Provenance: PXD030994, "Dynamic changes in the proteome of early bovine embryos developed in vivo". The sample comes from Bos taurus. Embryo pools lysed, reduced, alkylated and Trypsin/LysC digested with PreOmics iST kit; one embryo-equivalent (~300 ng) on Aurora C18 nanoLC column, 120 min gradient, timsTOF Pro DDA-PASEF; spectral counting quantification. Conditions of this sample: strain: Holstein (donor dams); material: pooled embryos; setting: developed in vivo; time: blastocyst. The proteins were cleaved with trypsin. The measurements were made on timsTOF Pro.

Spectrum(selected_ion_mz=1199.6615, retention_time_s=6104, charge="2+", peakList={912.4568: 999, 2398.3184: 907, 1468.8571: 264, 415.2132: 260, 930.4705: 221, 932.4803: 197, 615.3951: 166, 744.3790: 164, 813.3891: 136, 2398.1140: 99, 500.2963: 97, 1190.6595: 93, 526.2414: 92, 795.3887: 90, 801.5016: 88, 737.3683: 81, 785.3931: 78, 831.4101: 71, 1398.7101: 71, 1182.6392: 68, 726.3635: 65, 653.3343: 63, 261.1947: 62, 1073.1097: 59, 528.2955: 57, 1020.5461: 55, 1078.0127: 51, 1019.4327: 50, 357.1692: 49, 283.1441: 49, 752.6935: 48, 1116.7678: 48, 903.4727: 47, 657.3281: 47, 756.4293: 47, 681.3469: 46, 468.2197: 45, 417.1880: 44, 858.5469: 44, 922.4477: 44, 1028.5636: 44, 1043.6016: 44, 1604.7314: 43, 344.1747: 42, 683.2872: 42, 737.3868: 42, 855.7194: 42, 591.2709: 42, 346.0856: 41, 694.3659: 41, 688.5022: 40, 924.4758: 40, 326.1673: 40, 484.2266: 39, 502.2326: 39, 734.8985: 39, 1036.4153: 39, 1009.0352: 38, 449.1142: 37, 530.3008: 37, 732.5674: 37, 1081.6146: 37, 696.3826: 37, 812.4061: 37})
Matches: {"EITAIESSVPSQLLESVLLELK": "90%"}
PTMs: none; Chemical formula: C107H184N24O37; Theoretical neutral mass: 2397.3254 Da; Error: -7.1 ppm; Bonds covered: 9 of 21; Protein: Nuclear pore complex protein Nup155 (NUP155, A0A3Q1M9F3); Location: 752-773; Protein's organism: Bos taurus; Precursor neutral mass: 2397.308 Da; Order not shown by the fragments: E1-T3, P10-E15, S16-V17, L18-K22
Identified fragments:
912.4568: b9-18
2398.3184: prec
1468.8571: y13
415.2132: b4
930.4705: b9
615.3951: y5
744.3790: b7
813.3891: b8-18
1190.6595: prec-18(2+)
801.5016: y7
831.4101: b8
726.3635: b7-18
528.2955: b5
657.3281: b6
344.1747: b3
326.1673: b3-18